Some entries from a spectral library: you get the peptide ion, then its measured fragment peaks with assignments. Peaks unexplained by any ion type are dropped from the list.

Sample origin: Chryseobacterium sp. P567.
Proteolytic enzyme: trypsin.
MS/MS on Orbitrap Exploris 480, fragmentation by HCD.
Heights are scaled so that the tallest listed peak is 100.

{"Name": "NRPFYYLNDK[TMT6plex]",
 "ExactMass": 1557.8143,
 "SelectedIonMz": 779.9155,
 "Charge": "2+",
 "data": [[136.0758,17.5,"Y immonium"],[230.1702,95.9,"whole tag"],[254.1248,87.3,"b2-NH3"],[271.1512,53.0,"b2"],[351.1783,4.1,"b3-NH3"],[376.2758,100.0,"y1"],[408.1915,13.9,"int(PFY)"],[473.2924,3.6,"y2-H2O"],[474.2725,3.7,"y2-NH3"],[491.3017,12.7,"y2"],[498.2425,4.7,"b4-NH3"],[571.2545,4.0,"int(PFYY)"],[605.3449,24.2,"y3"],[661.3042,5.5,"b5-NH3"],[714.3870,4.3,"y9-NH3++"],[718.4279,24.0,"y4"],[771.4043,8.8,"prec-NH3++"],[824.3698,3.6,"b6-NH3"],[841.3928,8.7,"b6"],[881.4935,20.2,"y5"],[1044.5477,10.1,"y6"],[1068.5216,3.9,"b8"],[1183.5482,25.3,"b9"],[1288.6885,17.0,"y8"]]}
Confidence: 0.99

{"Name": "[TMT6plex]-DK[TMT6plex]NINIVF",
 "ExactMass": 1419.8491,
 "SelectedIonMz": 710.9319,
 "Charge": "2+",
 "data": [[120.0805,2.9,"F immonium"],[166.0861,2.0,"y1"],[200.1391,1.5,"int(NI-CO)"],[228.1337,1.6,"int(NI)"],[230.1699,6.5,"whole tag"],[265.1544,2.4,"y2"],[345.1969,3.7,"b1"],[465.2939,9.7,"b4++"],[513.8024,1.6,"b5-NH3++"],[522.3154,100.0,"b5++"],[570.3445,1.1,"b6-NH3++"],[578.8575,44.5,"b6++"],[619.8798,1.2,"b7-NH3++"],[628.3917,15.1,"b7++"],[702.4144,2.4,"prec-NH3++"],[816.4966,3.1,"b3"],[901.5872,1.3,"a4"],[929.5818,1.9,"b4"],[1043.6234,8.6,"b5"],[1128.7136,1.1,"a6"],[1156.7087,1.8,"b6"]]}
Confidence: 0.99

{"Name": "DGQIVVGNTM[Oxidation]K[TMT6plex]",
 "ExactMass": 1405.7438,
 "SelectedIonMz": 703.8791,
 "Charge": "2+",
 "data": [[145.0606,3.7,"a2"],[171.1491,3.9,"int(VV-CO)"],[172.0713,5.1,"int(GN)"],[173.0554,15.3,"b2"],[185.1644,5.1,"int(IV-CO)"],[186.0871,9.4,"int(GQ)"],[199.1441,2.3,"int(VV)"],[213.1596,8.1,"int(IV)"],[214.1551,3.1,"int(QI-CO)"],[230.1699,22.4,"whole tag"],[242.1498,1.8,"int(QI)"],[271.1400,1.7,"int(VGN)"],[273.1191,4.4,"a3"],[283.1032,14.3,"b3-H2O"],[284.0872,2.1,"b3-NH3"],[299.1706,4.0,"int(GQI)"],[301.1140,100.0,"b3"],[372.1872,1.5,"int(VGNT)"],[376.2757,23.1,"y1"],[386.2032,7.9,"a4"],[389.2100,3.0,"y5-H2O++"],[389.7021,2.7,"y5-NH3++"],[396.1869,3.4,"b4-H2O"],[397.1708,3.3,"b4-NH3"],[414.1982,36.7,"b4"],[438.7410,1.4,"y6-H2O++"],[439.2368,2.1,"y6-NH3++"],[447.7493,2.8,"y6++"],[459.3127,8.7,"y2-CH4SO"],[485.2707,4.3,"a5"],[495.2566,1.4,"b5-H2O"],[496.2396,5.2,"b5-NH3"],[513.2663,11.5,"b5"],[523.3111,9.2,"y2"],[560.3590,9.9,"y3-CH4SO"],[612.3314,1.6,"b6"],[624.3582,9.8,"y3"],[674.4030,13.1,"y4-CH4SO"],[731.4243,72.9,"y5-CH4SO"],[738.4005,8.3,"y4"],[777.4101,3.0,"y5-H2O"],[778.3964,5.3,"y5-NH3"],[795.4215,45.2,"y5"],[830.4913,55.4,"y6-CH4SO"],[876.4780,1.6,"y6-H2O"],[877.4660,2.6,"y6-NH3"],[894.4895,30.5,"y6"],[929.5599,33.2,"y7-CH4SO"],[993.5577,17.0,"y7"],[1042.6466,5.5,"y8-CH4SO"],[1106.6377,2.3,"y8"]]}
Confidence: 0.99

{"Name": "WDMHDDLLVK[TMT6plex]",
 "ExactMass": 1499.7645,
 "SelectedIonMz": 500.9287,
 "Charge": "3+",
 "data": [[110.0709,17.8,"H immonium"],[159.0914,43.7,"W immonium"],[230.1697,17.2,"whole tag"],[238.1755,2.0,"y2++"],[253.0928,4.6,"int(HD)"],[269.1065,4.0,"int(MH)"],[302.1133,2.0,"b2"],[344.1437,1.2,"int(DDL)"],[359.2483,2.2,"y1-NH3"],[368.1197,10.8,"int(HDD)"],[376.2753,100.0,"y1"],[384.1331,5.5,"int(DMH)"],[400.6364,2.5,"b6++"],[457.3345,1.3,"y2-H2O"],[475.3434,93.9,"y2"],[481.2031,4.0,"int(HDDL)"],[499.1599,11.3,"int(DMHD)"],[542.2175,2.3,"a4"],[570.2128,2.6,"b4"],[588.4272,15.9,"y3"],[685.2377,3.5,"b5"],[782.2504,1.9,"b6-H2O"],[800.2646,24.3,"b6"],[816.5323,2.2,"y5"],[885.3539,8.4,"a7"],[895.3360,2.0,"b7-H2O"],[913.3486,16.6,"b7"],[931.5693,2.5,"y6"],[998.4327,1.2,"a8"],[1026.4308,1.9,"b8"]]}
Confidence: 0.99

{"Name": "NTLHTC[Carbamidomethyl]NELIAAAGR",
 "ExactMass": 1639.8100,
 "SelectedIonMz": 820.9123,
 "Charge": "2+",
 "data": [[110.0710,86.5,"H immonium"],[112.0865,1.7,"R-NH3 immonium"],[143.0814,3.7,"int(AA)"],[158.0923,3.3,"y1-NH3"],[175.1187,10.3,"y1"],[188.1028,14.6,"a2"],[198.0871,13.6,"b2-H2O"],[199.0714,1.9,"b2-NH3"],[211.1188,2.2,"int(HT-CO)"],[215.1135,3.7,"y2-NH3"],[216.0977,28.4,"b2"],[221.1033,1.8,"int(HT-H2O)"],[223.1552,6.0,"int(LH-CO)"],[232.1402,5.5,"y2"],[239.1137,13.7,"int(HT)"],[251.1499,12.1,"int(LH)"],[262.0859,1.4,"int(TC[Carbamidomethyl])"],[286.1505,3.0,"y3-NH3"],[301.1878,1.7,"a3"],[303.1773,8.5,"y3"],[311.1711,9.5,"b3-H2O"],[329.1817,6.3,"b3"],[334.1875,2.6,"int(TLH-H2O)"],[352.1977,4.2,"int(TLH)"],[357.1743,1.7,"int(NEL)"],[374.2144,10.9,"y4"],[404.1226,1.5,"int(C[Carbamidomethyl]NE)"],[428.2236,1.5,"y5-NH3"],[438.2458,9.2,"a4"],[445.2516,21.6,"y5"],[449.2137,2.4,"b4-NH3"],[466.2404,11.8,"b4"],[505.1709,2.9,"int(TC[Carbamidomethyl]NE)"],[517.2072,1.9,"int(C[Carbamidomethyl]NEL)"],[539.2929,1.8,"a5"],[549.2781,2.4,"b5-H2O"],[550.2651,1.4,"b5-NH3"],[558.3350,12.9,"y6"],[567.2883,5.6,"b5"],[647.8192,34.8,"y12-H2O++"],[656.8243,30.0,"y12++"],[671.4191,16.9,"y7"],[704.3603,4.8,"y13-H2O++"],[713.3702,4.4,"y13++"],[727.3182,2.5,"b6"],[754.8839,2.4,"y14-H2O++"],[763.8853,1.7,"y14++"],[782.4534,1.8,"y8-H2O"],[800.4612,9.4,"y8"],[811.9050,8.1,"prec-H2O++"],[841.3630,1.6,"b7"],[897.4784,2.0,"y9-NH3"],[914.5035,19.0,"y9"],[952.3935,1.6,"b8-H2O"],[970.4023,5.0,"b8"],[1056.5151,1.7,"y10-H2O"],[1057.5082,3.3,"y10-NH3"],[1074.5347,52.1,"y10"],[1083.4869,4.9,"b9"],[1157.5721,8.2,"y11-H2O"],[1158.5608,4.6,"y11-NH3"],[1175.5824,100.0,"y11"],[1196.5647,2.3,"b10"],[1294.6285,8.0,"y12-H2O"],[1312.6412,40.5,"y12"],[1425.7213,5.3,"y13"]]}
Confidence: 0.99

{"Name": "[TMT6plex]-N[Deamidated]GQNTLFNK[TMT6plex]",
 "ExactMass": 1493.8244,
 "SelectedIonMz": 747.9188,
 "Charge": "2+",
 "data": [[216.0980,1.1,"int(NT)"],[230.1702,66.4,"whole tag"],[345.1973,100.0,"b1"],[376.2758,25.6,"y1"],[401.1778,1.2,"int(GQNT)"],[402.2192,3.6,"b2"],[473.2934,2.2,"y2-NH3"],[490.3186,20.4,"y2"],[502.2826,3.0,"a3"],[530.2767,4.7,"b3"],[616.3260,2.6,"a4"],[637.3870,25.8,"y3"],[644.3197,8.4,"b4"],[717.3701,3.7,"a5"],[727.3555,2.5,"b5-H2O"],[738.9136,9.6,"prec-H2O++"],[739.4070,22.9,"prec-NH3++"],[745.3682,9.3,"b5"],[750.4712,10.7,"y4"],[830.4544,4.2,"a6"],[840.4443,2.4,"b6-H2O"],[851.5172,8.2,"y5"],[858.4510,12.7,"b6"],[948.5352,2.8,"y6-NH3"],[965.5597,7.1,"y6"],[977.5239,2.7,"a7"],[1005.5194,11.5,"b7"],[1076.5869,1.1,"y7-NH3"],[1093.6294,2.3,"y7"],[1102.5394,1.3,"b8-NH3"],[1119.5610,7.2,"b8"],[1132.6273,2.8,"y8-H2O"],[1133.6150,8.1,"y8-NH3"],[1150.6415,63.3,"y8"]]}
Confidence: 0.99